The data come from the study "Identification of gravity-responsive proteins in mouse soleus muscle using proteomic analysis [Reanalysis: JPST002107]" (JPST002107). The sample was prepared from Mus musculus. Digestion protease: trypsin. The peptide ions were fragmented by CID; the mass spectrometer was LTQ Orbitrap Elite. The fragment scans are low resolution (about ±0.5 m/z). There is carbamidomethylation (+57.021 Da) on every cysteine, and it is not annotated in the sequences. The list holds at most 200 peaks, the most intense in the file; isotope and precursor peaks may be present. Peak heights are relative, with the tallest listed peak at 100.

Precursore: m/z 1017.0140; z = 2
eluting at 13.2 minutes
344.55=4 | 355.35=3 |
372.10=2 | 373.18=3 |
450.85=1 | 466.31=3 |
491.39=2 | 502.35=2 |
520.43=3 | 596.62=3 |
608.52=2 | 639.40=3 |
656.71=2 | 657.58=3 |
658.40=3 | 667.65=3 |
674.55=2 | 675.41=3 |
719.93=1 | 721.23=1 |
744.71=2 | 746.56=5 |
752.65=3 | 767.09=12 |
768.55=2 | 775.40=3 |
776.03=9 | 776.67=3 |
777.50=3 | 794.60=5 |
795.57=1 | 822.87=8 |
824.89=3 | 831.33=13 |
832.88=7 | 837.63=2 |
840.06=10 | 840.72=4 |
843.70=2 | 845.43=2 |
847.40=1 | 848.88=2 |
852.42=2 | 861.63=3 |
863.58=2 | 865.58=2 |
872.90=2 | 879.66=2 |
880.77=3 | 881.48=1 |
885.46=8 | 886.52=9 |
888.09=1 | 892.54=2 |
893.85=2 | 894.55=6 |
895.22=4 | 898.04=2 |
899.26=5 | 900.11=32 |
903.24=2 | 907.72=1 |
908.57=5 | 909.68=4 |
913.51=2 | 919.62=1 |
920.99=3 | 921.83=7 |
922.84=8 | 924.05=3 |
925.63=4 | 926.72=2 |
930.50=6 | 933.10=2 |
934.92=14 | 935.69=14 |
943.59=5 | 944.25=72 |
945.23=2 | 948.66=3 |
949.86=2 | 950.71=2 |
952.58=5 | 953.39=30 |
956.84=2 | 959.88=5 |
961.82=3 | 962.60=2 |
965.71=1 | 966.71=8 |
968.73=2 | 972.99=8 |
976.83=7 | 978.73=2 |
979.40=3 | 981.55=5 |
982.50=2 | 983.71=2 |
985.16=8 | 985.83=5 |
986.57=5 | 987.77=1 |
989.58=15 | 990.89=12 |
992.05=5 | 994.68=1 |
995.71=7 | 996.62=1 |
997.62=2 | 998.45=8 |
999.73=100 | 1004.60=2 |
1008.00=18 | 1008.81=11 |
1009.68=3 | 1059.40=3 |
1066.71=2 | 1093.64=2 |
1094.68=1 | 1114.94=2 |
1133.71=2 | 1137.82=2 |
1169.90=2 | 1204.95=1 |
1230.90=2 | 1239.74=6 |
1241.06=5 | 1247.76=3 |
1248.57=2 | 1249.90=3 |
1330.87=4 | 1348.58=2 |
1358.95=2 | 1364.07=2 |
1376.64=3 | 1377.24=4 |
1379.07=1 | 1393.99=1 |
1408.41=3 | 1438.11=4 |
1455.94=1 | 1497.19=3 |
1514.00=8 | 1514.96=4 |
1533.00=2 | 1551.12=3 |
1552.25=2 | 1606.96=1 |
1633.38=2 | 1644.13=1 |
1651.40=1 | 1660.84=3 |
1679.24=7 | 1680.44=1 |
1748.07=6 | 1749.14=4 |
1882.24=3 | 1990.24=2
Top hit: ERPHHHAGNQTTALQHAK (confident, 99%)
Intensity explained: 25% | Backbone bonds with an ion: 11 of 17 | Source protein: Nebulin (Neb, A0A571BF58) | Residues: 5927-5944 | Taxon: Mus musculus | Observed mass: 2032.013 Da
Annotated peaks: 596.62 [y5] | 667.65 [y6 +A] | 1514.00 [y14] | 1748.07 [y16 +PH] | 520.43 [b4] | 657.58 [b5 +H] | 794.60 [b6 +H] | 865.58 [b7 +A] | 922.84 [b8 +G] | 1438.11 [b13] | 1551.12 [b14 +L] | 776.03 [b14(2+)] | 1679.24 [b15 +Q] | 840.06 [b15(2+)] | 944.25 [b17(2+) +HA] | 1358.95 [y13-H2O] | 776.67 [b6-H2O] | 1247.76 [b11-H2O] | 831.33 [b15-H2O(2+)] | 1008.00 [precursor-H2O(2+)] | 795.57 [b6 isotope] | 1248.57 [b11-H2O isotope] | 1514.96 [y14 isotope] | 1552.25 [b14 isotope] | 1680.44 [b15 isotope] | 1749.14 [y16 isotope]